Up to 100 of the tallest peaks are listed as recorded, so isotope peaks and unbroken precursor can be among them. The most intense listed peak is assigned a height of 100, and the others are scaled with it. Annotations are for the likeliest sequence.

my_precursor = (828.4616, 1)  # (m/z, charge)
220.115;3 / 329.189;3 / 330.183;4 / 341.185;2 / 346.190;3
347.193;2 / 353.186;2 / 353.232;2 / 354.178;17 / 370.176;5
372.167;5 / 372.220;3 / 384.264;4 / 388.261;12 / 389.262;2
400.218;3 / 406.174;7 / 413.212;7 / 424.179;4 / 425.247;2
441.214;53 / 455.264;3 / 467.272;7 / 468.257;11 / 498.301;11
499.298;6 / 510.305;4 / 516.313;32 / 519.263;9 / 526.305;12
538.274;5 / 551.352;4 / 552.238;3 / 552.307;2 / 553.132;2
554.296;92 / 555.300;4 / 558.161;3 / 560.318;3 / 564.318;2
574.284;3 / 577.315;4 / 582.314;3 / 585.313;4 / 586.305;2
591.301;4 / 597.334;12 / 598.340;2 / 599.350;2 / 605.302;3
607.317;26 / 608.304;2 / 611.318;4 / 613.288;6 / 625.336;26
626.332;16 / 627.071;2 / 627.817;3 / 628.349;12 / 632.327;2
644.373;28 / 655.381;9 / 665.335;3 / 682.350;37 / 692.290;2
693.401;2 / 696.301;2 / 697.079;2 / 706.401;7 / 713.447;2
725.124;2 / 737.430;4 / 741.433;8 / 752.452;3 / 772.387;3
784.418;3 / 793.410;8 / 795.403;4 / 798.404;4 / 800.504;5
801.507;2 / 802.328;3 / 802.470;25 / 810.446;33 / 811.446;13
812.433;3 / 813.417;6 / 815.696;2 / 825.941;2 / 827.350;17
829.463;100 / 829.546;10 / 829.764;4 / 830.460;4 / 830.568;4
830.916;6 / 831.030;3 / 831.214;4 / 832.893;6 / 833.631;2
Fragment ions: y(4) = 388.26; y(5) = 516.31; y(6) = 644.37; y(7) = 741.43; b(4) = 441.21; b(5) = 554.30; b(6) = 625.34; b(7) = 682.35; y(5)-NH3 = 499.30; b(4)-NH3 = 424.18; b(6)-H2O = 607.32; b(6)-NH3 = 608.30; b(7)-NH3 = 665.34; a(4) = 413.21; a(5) = 526.31; a(6) = 597.33; precursor-H2O = 810.45; int. PQQ = 354.18; int. PQQL = 467.27; y(4) isotope = 389.26; b(5) isotope = 555.30; a(6) isotope = 598.34; b(6) isotope = 626.33; precursor-H2O isotope = 811.45
Candidate: SPQQLAGK
Posterior probability: 0.99
Competing matches: none found
PTMs: none
Mass error: +5.1 ppm
Matched intensity: 51%
Bonds covered: 7 of 7
Source protein: Hydroxymethylglutaryl-CoA synthase, cytoplasmic (HMGCS1, Q01581)
Stretches of unproven order: none

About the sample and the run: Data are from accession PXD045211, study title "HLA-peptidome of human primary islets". The sample under study is from Homo sapiens. Keep in mind that nobody digested this sample with a protease before measuring it. The instrument in this experiment was timsTOF SCP.